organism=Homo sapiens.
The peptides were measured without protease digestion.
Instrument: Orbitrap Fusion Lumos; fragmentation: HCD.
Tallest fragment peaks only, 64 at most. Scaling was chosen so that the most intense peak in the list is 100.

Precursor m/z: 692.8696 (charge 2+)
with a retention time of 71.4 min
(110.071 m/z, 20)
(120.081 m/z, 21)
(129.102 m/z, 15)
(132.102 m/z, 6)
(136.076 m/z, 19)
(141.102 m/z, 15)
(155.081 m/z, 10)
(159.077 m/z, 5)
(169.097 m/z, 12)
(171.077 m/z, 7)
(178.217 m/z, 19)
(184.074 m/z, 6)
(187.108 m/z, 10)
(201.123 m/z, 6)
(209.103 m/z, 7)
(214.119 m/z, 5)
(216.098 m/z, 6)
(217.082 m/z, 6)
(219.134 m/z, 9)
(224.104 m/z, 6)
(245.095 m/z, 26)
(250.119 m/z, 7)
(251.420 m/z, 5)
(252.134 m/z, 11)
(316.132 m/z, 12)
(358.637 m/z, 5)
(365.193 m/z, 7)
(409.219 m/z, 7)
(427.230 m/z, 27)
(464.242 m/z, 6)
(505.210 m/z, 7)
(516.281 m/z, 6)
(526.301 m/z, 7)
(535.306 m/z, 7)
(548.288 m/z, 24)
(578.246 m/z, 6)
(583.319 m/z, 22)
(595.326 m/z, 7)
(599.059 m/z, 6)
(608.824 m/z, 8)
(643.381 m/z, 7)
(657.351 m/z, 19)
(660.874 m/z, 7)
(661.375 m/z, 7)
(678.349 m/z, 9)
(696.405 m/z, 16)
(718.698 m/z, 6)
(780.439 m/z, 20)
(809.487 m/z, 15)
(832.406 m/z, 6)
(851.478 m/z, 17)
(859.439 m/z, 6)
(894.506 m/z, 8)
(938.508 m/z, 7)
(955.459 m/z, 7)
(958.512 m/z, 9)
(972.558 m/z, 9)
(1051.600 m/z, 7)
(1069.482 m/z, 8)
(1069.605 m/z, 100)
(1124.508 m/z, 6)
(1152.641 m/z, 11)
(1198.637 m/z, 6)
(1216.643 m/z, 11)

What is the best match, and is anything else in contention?
APM[+15.9949]PYLIGVHASL, probability 0.99

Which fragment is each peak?
132.102 y1
219.134 y2
427.230 y4
526.301 y5
583.319 y6
696.405 y7
809.487 y8
972.558 y9
1069.605 y10
535.306 y10++
1216.643 y11
608.824 y11++
657.351 y12++
169.097 b2
316.132 b3
859.439 b8
958.512 b9
548.288 b10++
201.123 y2-H2O
409.219 y4-H2O
1051.600 y10-H2O
1152.641 y11-CH4SO
1198.637 y11-H2O
252.134 b3-CH4SO
894.506 b9-CH4SO
141.102 a2
660.874 p-CH4SO++
159.077 internal AS
209.103 internal HA
245.095 internal PM[+15.9949]
365.193 internal GVHA
505.210 internal PM[+15.9949]PY
643.381 internal PYLIGV
110.071 imm(H)
136.076 imm(Y)
661.375 p-CH4SO++ iso1

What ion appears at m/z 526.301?
The peak at m/z 526.301 comes from y5, that is, the last 5 residues (VHASL), charge 1+.

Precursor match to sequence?
The mass error is +1.9 ppm, as the calculated m/z is 692.8683.